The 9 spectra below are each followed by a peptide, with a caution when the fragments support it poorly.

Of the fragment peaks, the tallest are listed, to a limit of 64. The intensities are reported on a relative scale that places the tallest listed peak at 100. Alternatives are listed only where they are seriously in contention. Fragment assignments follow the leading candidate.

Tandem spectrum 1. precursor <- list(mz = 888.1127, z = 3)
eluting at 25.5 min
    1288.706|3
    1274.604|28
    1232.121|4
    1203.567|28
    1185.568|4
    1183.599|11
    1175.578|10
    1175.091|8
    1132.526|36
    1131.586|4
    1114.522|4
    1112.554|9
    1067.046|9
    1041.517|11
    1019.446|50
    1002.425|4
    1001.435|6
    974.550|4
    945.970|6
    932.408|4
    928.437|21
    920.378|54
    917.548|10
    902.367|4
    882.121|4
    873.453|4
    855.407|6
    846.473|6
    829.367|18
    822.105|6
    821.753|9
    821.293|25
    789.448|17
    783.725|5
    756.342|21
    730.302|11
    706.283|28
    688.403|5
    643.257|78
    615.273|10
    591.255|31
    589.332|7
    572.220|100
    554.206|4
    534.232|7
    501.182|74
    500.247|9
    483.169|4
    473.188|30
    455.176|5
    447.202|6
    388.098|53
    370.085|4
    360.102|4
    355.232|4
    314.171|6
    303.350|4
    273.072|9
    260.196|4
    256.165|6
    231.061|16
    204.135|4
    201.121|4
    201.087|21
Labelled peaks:
* 260.196 = y2 +LK
* 589.332 = y5 +TNN
* 688.403 = y6 +V
* 789.448 = y7 +T
* 917.548 = y8 +K
* 1288.706 = y11 +EEL
* 945.970 = y16 2+
* 1067.046 = y18 2+ +GK[+57.0215]
* 1131.586 = y19 2+ +E
* 1175.091 = y20 2+ +S
* 783.725 = y20 3+
* 201.087 = b2 +AE
* 314.171 = b3 +L
* 932.408 = b8
* 928.437 = b16-H2O 2+
* 882.121 = precursor-H2O 3+
Best hit: AELSEGK[+57.0215]C[+57.0215]AELEEELKTVTNNLK
Estimated confidence: outside chance

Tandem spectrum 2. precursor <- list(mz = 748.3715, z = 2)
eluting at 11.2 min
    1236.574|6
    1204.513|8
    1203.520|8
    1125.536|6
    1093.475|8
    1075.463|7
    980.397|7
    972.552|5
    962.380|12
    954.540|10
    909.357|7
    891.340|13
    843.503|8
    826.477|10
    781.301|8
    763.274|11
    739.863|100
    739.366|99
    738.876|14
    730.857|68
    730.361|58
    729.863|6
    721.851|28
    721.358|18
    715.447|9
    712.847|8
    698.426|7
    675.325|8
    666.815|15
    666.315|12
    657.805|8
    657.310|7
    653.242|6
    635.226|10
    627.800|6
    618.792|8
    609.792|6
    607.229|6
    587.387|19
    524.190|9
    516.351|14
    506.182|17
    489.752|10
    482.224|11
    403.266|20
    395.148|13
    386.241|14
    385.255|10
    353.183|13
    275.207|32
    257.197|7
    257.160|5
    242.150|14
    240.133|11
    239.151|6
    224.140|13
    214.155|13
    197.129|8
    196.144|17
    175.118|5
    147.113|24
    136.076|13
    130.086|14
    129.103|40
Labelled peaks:
* 147.113 = y1 +K
* 275.207 = y2 +K
* 403.266 = y3 +Q
* 516.351 = y4 +L
* 587.387 = y5 +A
* 715.447 = y6 +Q
* 843.503 = y7 +Q
* 972.552 = y8 +E
* 1125.536 = y9 +E[+23.9581]
* 627.800 = y10 2+ +E
* 242.150 = b2 +QL
* 524.190 = b4 +EE[+23.9581]
* 653.242 = b5 +E
* 781.301 = b6 +Q
* 909.357 = b7 +Q
* 980.397 = b8 +A
* 1093.475 = b9 +L
* 675.325 = b11 2+ +QK
* 129.103 = y1-H2O
* 130.086 = y1-NH3
* 257.197 = y2-H2O
* 385.255 = y3-H2O
* 386.241 = y3-NH3
* 698.426 = y6-NH3
* 826.477 = y7-NH3
* 954.540 = y8-H2O
* 1236.574 = y10-H2O
* 618.792 = y10-H2O 2+
* 224.140 = b2-H2O
* 353.183 = b3-H2O
* 506.182 = b4-H2O
* 635.226 = b5-H2O
* 763.274 = b6-H2O
* 891.340 = b7-H2O
* 962.380 = b8-H2O
* 1075.463 = b9-H2O
* 1203.520 = b10-H2O
* 1204.513 = b10-NH3
* 666.315 = b11-H2O 2+
* 214.155 = a2
* 739.366 = precursor-H2O 2+
* 739.863 = precursor-NH3 2+
* 257.160 = QK internal
* 666.815 = b11-H2O 2+ M+1
Best hit: QLEEEQQALQKK with an aluminium ion in place of three protons (+23.958 Da) (unlocalised)
Estimated confidence: probable
Protein: Tropomyosin beta chain (TPM2, P07951)

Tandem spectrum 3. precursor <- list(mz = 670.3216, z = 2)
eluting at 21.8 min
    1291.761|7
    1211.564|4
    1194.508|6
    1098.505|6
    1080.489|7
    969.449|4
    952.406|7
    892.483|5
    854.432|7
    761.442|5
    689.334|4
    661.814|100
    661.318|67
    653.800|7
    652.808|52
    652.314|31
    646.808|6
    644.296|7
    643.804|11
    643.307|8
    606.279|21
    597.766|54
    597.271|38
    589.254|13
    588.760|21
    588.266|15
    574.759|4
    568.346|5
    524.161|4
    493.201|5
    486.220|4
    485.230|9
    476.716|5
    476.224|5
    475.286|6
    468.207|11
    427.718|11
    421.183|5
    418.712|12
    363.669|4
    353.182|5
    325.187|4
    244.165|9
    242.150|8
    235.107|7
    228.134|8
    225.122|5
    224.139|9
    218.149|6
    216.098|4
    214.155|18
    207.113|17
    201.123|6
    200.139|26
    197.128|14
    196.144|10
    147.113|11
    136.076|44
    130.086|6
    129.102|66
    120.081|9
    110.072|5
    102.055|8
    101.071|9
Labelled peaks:
* 147.113 = y1 +K
* 475.286 = y4 +SLQ
* 854.432 = y7 +E[+37.9469]LV
* 427.718 = y7 2+
* 969.449 = y8 +D
* 485.230 = y8 2+
* 1098.505 = y9 +E
* 1211.564 = y10 +L
* 242.150 = b2 +QL
* 486.220 = b4 +ED
* 952.406 = b8
* 129.102 = y1-H2O
* 130.086 = y1-NH3
* 418.712 = y7-H2O 2+
* 476.224 = y8-H2O 2+
* 476.716 = y8-NH3 2+
* 1080.489 = y9-H2O
* 224.139 = b2-H2O
* 225.122 = b2-NH3
* 353.182 = b3-H2O
* 468.207 = b4-H2O
* 101.071 = a1
* 214.155 = a2
* 661.318 = precursor-H2O 2+
* 661.814 = precursor-NH3 2+
* 102.055 = imm. E
Best hit: QLEDELVSLQK + a calcium ion in place of two protons (+37.947 Da) (site open)
Estimated confidence: probable
Protein: Tropomyosin alpha-1 chain (TPM1, P09493)

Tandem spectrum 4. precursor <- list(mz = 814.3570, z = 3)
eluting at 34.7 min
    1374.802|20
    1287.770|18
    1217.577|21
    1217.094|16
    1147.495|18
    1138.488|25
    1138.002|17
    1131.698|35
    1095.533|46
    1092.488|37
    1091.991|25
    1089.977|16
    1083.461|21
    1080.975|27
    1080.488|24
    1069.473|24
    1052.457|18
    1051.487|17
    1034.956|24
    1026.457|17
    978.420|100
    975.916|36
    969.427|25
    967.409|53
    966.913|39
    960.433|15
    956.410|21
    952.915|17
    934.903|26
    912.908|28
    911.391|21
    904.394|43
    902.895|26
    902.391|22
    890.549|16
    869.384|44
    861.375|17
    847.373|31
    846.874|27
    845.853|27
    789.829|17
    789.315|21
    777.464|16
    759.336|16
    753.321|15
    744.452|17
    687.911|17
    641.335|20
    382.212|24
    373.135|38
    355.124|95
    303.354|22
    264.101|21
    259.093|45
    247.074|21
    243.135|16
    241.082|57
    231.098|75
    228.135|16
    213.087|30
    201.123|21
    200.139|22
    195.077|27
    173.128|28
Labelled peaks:
* 264.101 = y2 +NM
* 869.384 = y14 2+
* 934.903 = y15 2+ +M
* 978.420 = y16 2+ +S
* 1034.956 = y17 2+ +L
* 1091.991 = y18 2+ +N
* 259.093 = b2 +EE
* 373.135 = b3 +N
* 975.916 = b16 2+
* 247.074 = y2-NH3
* 1026.457 = y17-NH3 2+
* 1083.461 = y18-NH3 2+
* 1147.495 = y19-H2O 2+
* 241.082 = b2-H2O
* 355.124 = b3-H2O
* 966.913 = b16-H2O 2+
* 967.409 = b16-NH3 2+
* 1080.488 = b18-H2O 2+
* 1080.975 = b18-NH3 2+
* 1138.002 = b19-NH3 2+
* 231.098 = a2
* 173.128 = LS-CO internal
* 200.139 = NL-CO internal
* 201.123 = LS internal
* 228.135 = NL internal
* 1092.488 = y18 2+ M+1
Best hit: EENLSMHQMLDQTLLELNNM and a potassium ion in place of a proton (+37.956 Da), position not fixed by the fragments
Estimated confidence: uncertain

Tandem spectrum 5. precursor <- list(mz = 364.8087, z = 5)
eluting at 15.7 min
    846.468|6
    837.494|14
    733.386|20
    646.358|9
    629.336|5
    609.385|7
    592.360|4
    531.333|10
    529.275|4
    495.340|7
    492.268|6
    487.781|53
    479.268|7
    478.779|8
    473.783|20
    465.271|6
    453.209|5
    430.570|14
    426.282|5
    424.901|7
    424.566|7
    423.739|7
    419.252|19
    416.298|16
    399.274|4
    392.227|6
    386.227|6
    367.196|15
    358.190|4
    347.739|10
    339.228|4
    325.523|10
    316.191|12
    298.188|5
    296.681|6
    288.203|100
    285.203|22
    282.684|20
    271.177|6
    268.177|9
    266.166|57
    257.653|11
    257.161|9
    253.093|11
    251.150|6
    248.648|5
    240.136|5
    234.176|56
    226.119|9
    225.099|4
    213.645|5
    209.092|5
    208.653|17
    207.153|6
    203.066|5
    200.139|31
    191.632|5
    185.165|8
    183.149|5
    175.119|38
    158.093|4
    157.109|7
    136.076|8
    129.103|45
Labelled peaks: none
Best hit: unassigned

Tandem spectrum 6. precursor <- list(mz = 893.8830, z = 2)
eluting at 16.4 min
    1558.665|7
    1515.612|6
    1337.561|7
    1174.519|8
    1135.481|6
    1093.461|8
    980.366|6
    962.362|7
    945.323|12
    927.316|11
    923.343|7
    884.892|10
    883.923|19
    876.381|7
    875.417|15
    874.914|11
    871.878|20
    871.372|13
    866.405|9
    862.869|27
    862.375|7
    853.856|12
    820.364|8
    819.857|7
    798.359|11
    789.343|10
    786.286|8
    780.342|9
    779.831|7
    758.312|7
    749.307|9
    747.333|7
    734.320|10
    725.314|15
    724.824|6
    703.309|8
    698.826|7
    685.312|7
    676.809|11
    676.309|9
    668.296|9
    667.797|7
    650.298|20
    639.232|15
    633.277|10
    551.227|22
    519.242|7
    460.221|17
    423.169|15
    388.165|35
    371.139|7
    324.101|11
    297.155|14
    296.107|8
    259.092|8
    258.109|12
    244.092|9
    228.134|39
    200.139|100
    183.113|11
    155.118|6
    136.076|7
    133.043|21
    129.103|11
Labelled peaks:
* 519.242 = y4
* 786.286 = y7 +GD[+23.9581]A
* 923.343 = y8 +H
* 228.134 = b2 +NI
* 388.165 = b3 +C[+57.0215]
* 551.227 = b4 +Y
* 650.298 = b5 +V
* 820.364 = b14 2+
* 258.109 = y2-H2O
* 259.092 = y2-NH3
* 371.139 = b3-NH3
* 633.277 = b5-NH3
* 747.333 = b13-H2O 2+
* 200.139 = a2
* 423.169 = C[+57.0215]YV internal
* 133.043 = imm. C(cam)
* 136.076 = imm. Y
Best hit: NIC[+57.0215]YVITHGDAKDQE, carrying an aluminium ion in place of three protons (+23.958 Da) at an undetermined site
Estimated confidence: probable
Protein: Myosin regulatory light chain 11 (MYL11, Q96A32)

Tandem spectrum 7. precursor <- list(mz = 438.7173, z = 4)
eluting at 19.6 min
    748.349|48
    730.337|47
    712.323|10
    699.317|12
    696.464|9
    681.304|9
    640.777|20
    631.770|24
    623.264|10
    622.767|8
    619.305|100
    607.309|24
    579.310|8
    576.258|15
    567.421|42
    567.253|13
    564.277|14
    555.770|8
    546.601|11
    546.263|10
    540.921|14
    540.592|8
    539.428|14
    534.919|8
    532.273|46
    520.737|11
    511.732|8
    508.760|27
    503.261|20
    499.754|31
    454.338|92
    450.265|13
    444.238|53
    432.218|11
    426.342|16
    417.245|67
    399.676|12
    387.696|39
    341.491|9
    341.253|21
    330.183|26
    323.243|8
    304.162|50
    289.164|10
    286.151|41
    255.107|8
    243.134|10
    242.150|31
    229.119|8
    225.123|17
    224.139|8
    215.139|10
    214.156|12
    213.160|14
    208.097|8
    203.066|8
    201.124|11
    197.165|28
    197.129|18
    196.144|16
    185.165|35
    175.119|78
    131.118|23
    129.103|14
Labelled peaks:
* 175.119 = y1 +R
* 304.162 = y2 +E
* 432.218 = y3 +Q
* 503.261 = y4 +A
* 330.183 = y5 2+ +R
* 387.696 = y6 2+ +D
* 444.238 = y7 2+ +L
* 508.760 = y8 2+ +E
* 699.317 = y11 2+ +VE[+23.9581]E
* 242.150 = b2 +IQ
* 607.309 = b5 +LVE[+23.9581]
* 286.151 = y2-H2O
* 499.754 = y8-H2O 2+
* 564.277 = y9-H2O 2+
* 640.777 = y10-H2O 2+
* 224.139 = b2-H2O
* 225.123 = b2-NH3
* 214.156 = a2
* 579.310 = a5
Best hit: IQLVEEELDRAQER plus an aluminium ion in place of three protons (+23.958 Da), site not determined
Estimated confidence: probable

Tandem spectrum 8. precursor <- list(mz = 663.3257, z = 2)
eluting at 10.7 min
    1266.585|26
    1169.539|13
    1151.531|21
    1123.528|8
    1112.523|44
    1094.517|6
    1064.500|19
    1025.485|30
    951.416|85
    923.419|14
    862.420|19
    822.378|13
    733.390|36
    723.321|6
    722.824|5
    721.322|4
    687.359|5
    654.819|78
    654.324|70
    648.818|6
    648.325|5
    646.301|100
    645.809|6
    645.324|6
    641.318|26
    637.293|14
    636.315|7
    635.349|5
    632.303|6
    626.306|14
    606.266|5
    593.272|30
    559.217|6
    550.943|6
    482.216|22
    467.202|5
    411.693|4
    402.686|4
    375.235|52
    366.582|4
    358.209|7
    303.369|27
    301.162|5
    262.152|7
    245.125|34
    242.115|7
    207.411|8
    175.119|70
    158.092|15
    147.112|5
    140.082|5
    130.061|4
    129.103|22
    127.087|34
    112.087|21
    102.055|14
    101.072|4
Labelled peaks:
* 175.119 = y1 +R
* 262.152 = y2 +S
* 375.235 = y3 +I
* 733.390 = y7
* 862.420 = y8 +E
* 1025.485 = y9 +Y
* 1112.523 = y10 +S
* 301.162 = b2 +[+57.0215]-RS
* 593.272 = b4 +YE
* 721.322 = b6 +AG
* 822.378 = b7 +T
* 411.693 = b7 2+
* 951.416 = b8 +E
* 1064.500 = b9 +I
* 1151.531 = b10 +S
* 158.092 = y1-NH3
* 245.125 = y2-NH3
* 358.209 = y3-NH3
* 645.324 = y6-NH3
* 1094.517 = y10-H2O
* 646.301 = b5-H2O
* 402.686 = b7-H2O 2+
* 467.202 = b8-H2O 2+
* 923.419 = a8
* 654.324 = precursor-H2O 2+
* 654.819 = precursor-NH3 2+
* 102.055 = imm. E
* 112.087 = imm. R-NH3
Best hit: [+57.0215]-RSYEAGTEISR
Estimated confidence: favoured

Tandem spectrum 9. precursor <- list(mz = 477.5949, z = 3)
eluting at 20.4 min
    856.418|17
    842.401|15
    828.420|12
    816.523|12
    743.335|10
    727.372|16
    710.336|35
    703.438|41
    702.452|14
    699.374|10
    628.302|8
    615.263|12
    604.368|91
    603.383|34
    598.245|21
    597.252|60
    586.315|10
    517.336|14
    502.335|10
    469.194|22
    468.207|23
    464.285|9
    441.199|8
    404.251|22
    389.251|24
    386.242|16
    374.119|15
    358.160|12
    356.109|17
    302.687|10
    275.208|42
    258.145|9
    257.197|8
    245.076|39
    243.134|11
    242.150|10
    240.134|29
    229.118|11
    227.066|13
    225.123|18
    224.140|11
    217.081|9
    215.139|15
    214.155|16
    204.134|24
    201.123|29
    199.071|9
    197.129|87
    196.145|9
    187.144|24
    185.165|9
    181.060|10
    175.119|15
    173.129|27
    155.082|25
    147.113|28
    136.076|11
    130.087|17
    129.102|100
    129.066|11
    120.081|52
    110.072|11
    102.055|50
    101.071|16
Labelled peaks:
* 147.113 = y1 +K
* 275.208 = y2 +K
* 404.251 = y3 +Q[+0.9840]
* 517.336 = y4 +L
* 604.368 = y5 +S
* 302.687 = y5 2+
* 703.438 = y6 +V
* 816.523 = y7 +L
* 242.150 = b2 +QL
* 615.263 = b5 +EDE
* 129.102 = y1-H2O
* 130.087 = y1-NH3
* 257.197 = y2-H2O
* 386.242 = y3-H2O
* 464.285 = y8-H2O 2+
* 586.315 = y10-H2O 2+
* 224.140 = b2-H2O
* 225.123 = b2-NH3
* 468.207 = b4-H2O
* 469.194 = b4-NH3
* 597.252 = b5-H2O
* 710.336 = b6-H2O
* 101.071 = a1
* 214.155 = a2
* 356.109 = EDE-H2O internal
* 358.160 = LED internal
* 374.119 = EDE internal
* 102.055 = imm. E
Best hit: QLEDELVSLQ[+0.9840]KK
Estimated confidence: secure
Bond coverage: 8 of 11
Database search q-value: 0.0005
Protein: Tropomyosin alpha-1 chain (TPM1, P09493)
Order taken from the database: Q1-L2, E3-E5

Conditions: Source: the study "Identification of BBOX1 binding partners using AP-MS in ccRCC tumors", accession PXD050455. The sample was obtained from Homo sapiens. Conditions of this sample: material: cell-derived xenograft tumor; extract: HA-agarose immunoprecipitate, tryptic digest. Peptides were generated by digestion with trypsin. Which instrument and fragmentation? Q Exactive HF and HCD.